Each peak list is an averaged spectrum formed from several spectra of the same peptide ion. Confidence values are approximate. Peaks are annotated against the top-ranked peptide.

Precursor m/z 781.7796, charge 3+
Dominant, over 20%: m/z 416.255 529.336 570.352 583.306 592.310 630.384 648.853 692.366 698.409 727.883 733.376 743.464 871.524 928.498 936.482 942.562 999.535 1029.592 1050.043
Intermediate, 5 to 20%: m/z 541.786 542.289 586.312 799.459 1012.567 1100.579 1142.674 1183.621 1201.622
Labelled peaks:
mz,ion
416.255,y(3)+ +LQR
529.336,y(4)+ +L
630.384,y(5)+ +T
743.464,y(6)+ +L
871.524,y(7)+ +Q
942.562,y(8)+ +A
1029.592,y(9)+ +S
1142.674,y(10)+ +L
570.352,b(5)+
698.409,b(6)+ +Q
799.459,b(7)+ +T
928.498,b(8)+ +E
999.535,b(9)+ +A
1100.579,b(10)+ +T
1201.622,b(11)+ +T
1012.567,y(9)-NH3+
1050.043,y(19)-NH3++
541.786,b(10)-H2O++
1183.621,b(11)-H2O+
592.310,b(11)-H2O++
648.853,b(12)-H2O++
692.366,b(13)-H2O++
727.883,b(14)-H2O++
542.289,b(10)-H2O++ M+1
Peptide: KVQTLQTEATTLSAQLTLLQR, 99%
Intensity explained: 89%

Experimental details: The specimen is from Zea mays. The method of fragmentation was CID.